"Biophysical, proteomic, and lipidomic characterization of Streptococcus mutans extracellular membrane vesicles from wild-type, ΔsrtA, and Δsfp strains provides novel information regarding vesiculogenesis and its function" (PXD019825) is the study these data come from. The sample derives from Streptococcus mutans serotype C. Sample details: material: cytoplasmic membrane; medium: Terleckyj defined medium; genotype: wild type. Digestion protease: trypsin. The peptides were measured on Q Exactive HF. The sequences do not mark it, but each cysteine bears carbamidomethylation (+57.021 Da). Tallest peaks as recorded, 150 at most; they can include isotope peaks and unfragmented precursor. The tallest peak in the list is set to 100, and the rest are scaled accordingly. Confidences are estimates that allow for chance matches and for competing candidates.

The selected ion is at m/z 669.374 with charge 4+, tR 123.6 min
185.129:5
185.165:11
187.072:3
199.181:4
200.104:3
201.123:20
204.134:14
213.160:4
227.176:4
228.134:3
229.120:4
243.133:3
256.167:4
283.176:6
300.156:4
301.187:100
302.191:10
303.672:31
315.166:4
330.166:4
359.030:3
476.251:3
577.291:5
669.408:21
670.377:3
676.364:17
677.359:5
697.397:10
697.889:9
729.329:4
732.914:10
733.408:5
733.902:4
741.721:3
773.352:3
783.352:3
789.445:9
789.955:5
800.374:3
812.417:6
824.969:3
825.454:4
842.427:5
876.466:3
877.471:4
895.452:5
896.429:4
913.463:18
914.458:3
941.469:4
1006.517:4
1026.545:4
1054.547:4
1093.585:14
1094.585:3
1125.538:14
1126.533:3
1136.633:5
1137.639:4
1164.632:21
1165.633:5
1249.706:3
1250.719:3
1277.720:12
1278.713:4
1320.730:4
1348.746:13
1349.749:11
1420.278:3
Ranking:
1. ISNLADDLALALAAQDVRIEAPIPGK: 90%
Matched intensity: 46%; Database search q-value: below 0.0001; Source protein: DNA translocase FtsK (ftsK, Q8DSX7); Residues: 384-409; Taxon: Streptococcus mutans; Measured neutral mass: 2673.467 Da; Stretches of unproven order: I1-S2, L4-D7, A14-A21, P22-I23, G25-K26
Marked peaks: 301.187 = y3, 201.123 = b2, 913.463 = b9, 204.134 = y2, 302.191 = y3 isotope, 732.914 = y14²⁺, 697.397 = y13²⁺, 789.445 = y15²⁺, 283.176 = y6-NH3²⁺, 185.129 = internal-LA, 895.452 = b9-H2O, 842.427 = b8, 729.329 = b7, 229.120 = internal-DL, 1026.545 = b10, 825.454 = y24³⁺, 315.166 = b3, 300.156 = internal-LAD, 896.429 = b9-NH3, 256.167 = y5²⁺, 824.969 = y16²⁺, 187.072 = internal-AD, 243.133 = internal-IE, 228.134 = internal-NL, 200.104 = internal-AQ